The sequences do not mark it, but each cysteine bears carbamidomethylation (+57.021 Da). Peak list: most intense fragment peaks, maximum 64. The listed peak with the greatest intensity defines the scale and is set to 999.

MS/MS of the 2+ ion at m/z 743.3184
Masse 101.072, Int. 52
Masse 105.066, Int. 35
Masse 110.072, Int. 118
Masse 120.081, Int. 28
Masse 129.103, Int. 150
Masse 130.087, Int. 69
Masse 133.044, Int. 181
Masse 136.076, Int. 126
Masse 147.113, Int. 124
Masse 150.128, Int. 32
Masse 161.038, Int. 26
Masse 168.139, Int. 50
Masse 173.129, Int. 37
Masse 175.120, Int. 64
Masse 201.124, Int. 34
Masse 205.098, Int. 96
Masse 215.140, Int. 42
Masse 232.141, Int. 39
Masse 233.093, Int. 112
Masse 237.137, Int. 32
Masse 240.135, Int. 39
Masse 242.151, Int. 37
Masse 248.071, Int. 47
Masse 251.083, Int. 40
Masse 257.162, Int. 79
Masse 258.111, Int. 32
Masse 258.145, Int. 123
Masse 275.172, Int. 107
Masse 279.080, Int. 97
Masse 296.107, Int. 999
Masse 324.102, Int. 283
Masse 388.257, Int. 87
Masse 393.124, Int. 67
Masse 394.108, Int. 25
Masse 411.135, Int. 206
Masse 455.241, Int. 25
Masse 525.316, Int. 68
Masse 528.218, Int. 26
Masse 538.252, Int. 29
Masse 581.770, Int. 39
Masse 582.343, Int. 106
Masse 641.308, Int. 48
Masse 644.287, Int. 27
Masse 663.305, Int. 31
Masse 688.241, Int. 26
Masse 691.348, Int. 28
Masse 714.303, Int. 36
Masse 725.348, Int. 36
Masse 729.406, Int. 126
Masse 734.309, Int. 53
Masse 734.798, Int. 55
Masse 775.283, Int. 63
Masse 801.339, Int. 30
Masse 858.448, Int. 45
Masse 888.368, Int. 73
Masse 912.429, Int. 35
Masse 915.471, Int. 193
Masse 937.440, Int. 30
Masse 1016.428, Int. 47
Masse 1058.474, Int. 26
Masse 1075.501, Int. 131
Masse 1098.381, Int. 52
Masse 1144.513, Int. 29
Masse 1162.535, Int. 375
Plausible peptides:
1. CYSCGEFGHIQK, high, 99%
Modified residues: only the fixed ones
Formula: C63H92N18O20S2
Calculated mass: 1484.6177 Da
Error: +3.1 ppm
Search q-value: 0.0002
Protein: CCHC-type zinc finger nucleic acid binding protein (CNBP, P62633)
Residues: 119-130
Protein's organism: Homo sapiens
Measured neutral mass: 1484.622 Da
Labelled peaks: 101.07: Q immonium, 110.07: H immonium, 120.08: F immonium, 129.10: y1-H2O, 130.09: y1-NH3, 133.04: a1, 136.08: Y immonium, 147.11: y1, 205.10: int(FG), 242.15: int(IQ), 248.07: int(SC), 257.16: y2-H2O, 258.15: y2-NH3, 275.17: y2, 296.11: a2, 324.10: b2, 388.26: y3, 393.12: b3-H2O, 411.14: b3, 455.24: int(FGHI), 525.32: y4, 538.25: y9(2+), 581.77: y10(2+), 582.34: y5, 663.31: y11(2+), 729.41: y6, 734.31: parent-H2O(2+), 734.80: parent-NH3(2+), 858.45: y7, 915.47: y8, 1058.47: y9-NH3, 1075.50: y9, 1098.38: b9, 1144.51: y10-H2O, 1162.54: y10

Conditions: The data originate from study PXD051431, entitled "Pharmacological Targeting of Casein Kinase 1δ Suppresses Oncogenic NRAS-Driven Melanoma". The material is from Homo sapiens. Conditions of this sample: strain: SK-MEL-103; material: cells; treatment: bait: FLAG-S-NRAS Q61R; extract: tandem affinity purification (anti-FLAG then S-protein). Digestion: trypsin. Instrument: Q Exactive; fragmentation: HCD.